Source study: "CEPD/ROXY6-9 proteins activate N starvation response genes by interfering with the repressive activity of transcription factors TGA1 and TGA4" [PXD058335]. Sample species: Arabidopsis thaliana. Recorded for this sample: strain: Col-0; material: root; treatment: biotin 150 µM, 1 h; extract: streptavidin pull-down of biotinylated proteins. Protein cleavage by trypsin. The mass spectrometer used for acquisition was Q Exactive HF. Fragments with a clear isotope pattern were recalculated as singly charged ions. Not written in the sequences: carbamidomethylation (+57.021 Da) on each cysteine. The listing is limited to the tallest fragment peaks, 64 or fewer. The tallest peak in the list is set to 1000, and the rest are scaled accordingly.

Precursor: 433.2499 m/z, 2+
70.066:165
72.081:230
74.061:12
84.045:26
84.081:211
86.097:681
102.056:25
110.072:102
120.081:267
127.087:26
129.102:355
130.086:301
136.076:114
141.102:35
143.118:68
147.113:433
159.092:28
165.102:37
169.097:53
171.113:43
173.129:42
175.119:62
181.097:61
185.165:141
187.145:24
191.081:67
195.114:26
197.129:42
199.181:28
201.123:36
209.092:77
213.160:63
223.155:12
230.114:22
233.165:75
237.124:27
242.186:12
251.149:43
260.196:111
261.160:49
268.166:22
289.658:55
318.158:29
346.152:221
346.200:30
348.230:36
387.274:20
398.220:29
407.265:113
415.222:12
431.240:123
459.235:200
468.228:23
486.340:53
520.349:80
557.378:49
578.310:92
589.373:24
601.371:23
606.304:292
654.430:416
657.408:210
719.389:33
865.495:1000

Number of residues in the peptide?
It contains 7 residues.

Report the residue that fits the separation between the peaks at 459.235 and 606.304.
The gap equals 147.069 and corresponds to phenylalanine (F), which has a residue mass of 147.068.

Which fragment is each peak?
y1 (147.113); y2 (260.196); y3 (407.265); y4 (520.349); y5 (657.408); b2 (209.092); b3 (346.152); b4 (459.235); b5 (606.304); b6 (719.389); y1-18 (129.102); y1-17 (130.086); y2-18 (242.186); b2-18 (191.081); a1 (84.045); a2 (181.097); a3 (318.158); a4 (431.240); a5 (578.310); parent (865.495); HL-28 internal (223.155); LF-28 internal (233.165); HL internal (251.149); LF internal (261.160); HLF internal (398.220); imm(P) (70.066); imm(K-17) (84.081); imm(L/I) (86.097); imm(H) (110.072); imm(F) (120.081)

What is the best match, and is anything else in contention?
(pyro)-QPHLFIK (99%)

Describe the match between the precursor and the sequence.
Calculated m/z: 433.2502; error: -0.6 ppm.

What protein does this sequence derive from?
(thale cress) hypothetical protein (AT9943_LOCUS17649, A0A7G2F699), residues 2594 to 2600 (other genes whose proteins hold it: 6).

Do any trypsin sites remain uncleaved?
Zero missed sites.